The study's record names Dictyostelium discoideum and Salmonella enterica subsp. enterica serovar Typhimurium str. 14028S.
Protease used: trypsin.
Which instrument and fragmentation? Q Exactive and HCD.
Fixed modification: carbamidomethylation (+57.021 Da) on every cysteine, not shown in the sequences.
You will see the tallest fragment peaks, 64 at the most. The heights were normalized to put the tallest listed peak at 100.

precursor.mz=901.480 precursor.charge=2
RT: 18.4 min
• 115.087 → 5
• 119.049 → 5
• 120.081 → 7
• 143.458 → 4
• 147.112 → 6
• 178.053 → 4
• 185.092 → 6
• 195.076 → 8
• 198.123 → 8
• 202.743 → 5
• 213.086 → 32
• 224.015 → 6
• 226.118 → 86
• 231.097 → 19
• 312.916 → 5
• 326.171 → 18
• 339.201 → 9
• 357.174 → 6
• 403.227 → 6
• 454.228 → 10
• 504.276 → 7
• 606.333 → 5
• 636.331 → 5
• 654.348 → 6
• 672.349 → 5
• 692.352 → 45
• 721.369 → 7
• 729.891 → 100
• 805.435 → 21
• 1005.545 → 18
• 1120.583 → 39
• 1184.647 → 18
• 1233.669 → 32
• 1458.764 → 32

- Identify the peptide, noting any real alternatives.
  ETIPQLDSLLSTTQQK 99%

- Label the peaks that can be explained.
  147.112: y1 | 198.123: int PQ-CO | 213.086: b2-H2O | 226.118: int PQ | 231.097: b2 | 326.171: b3-H2O | 339.201: int IPQ | 357.174: int QLD | 403.227: y3 | 454.228: int PQLD | 504.276: y4 | 672.349: y12-H2O^2+ | 692.352: y6 | 721.369: y13-NH3^2+ | 729.891: y13^2+ | 805.435: y7 | 1005.545: y9 | 1120.583: y10 | 1233.669: y11 | 1458.764: y13